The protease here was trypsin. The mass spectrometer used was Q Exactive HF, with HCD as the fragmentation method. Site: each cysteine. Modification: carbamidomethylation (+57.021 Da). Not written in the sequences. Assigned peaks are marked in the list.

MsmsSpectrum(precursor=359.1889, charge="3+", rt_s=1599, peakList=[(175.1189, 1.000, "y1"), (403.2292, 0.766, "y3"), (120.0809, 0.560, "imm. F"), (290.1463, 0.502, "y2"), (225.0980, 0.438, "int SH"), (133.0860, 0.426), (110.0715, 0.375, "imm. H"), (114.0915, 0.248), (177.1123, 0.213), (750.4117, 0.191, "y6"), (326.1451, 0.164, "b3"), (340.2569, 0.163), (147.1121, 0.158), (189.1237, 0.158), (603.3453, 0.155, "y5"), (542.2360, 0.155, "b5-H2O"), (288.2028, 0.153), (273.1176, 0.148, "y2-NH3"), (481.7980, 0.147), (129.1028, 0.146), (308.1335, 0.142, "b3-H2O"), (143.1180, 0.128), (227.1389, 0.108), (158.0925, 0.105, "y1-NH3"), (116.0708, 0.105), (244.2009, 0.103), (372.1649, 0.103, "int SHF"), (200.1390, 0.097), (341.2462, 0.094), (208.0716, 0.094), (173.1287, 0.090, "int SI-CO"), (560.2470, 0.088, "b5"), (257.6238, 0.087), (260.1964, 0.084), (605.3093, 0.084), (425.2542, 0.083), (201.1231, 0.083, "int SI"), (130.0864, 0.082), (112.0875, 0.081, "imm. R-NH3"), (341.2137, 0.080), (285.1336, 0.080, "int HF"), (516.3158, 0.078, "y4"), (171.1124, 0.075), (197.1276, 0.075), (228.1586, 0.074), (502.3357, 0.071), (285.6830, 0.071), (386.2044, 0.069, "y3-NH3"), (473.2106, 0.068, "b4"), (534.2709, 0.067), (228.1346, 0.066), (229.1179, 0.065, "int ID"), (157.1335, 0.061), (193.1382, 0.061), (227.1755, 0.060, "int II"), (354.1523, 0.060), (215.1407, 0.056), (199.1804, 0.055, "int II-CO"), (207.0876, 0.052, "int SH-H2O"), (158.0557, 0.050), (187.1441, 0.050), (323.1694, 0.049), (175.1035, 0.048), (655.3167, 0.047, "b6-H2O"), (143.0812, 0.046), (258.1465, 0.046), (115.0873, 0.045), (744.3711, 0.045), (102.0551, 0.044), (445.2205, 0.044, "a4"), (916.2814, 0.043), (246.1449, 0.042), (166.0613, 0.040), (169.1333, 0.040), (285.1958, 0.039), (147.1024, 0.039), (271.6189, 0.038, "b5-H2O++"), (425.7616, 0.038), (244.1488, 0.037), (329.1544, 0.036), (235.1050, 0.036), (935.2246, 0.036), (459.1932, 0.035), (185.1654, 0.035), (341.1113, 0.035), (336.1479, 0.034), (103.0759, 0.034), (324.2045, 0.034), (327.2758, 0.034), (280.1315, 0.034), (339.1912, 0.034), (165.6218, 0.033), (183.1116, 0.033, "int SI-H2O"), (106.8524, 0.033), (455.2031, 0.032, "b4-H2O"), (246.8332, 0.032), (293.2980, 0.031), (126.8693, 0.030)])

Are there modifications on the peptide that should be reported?
No, none to report.

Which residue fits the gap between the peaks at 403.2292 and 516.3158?
Observed difference: 113.0866. Matching residue: leucine or isoleucine (L/I). Residue mass: 113.0841.

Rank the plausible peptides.
  TSHFSIIDR	near certain, 99%

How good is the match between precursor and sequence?
The theoretical m/z is 359.1892, which gives an error of -0.9 ppm.

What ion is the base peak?
What appears at m/z 175.1189 is y1, namely the last residue (R), charge 1+.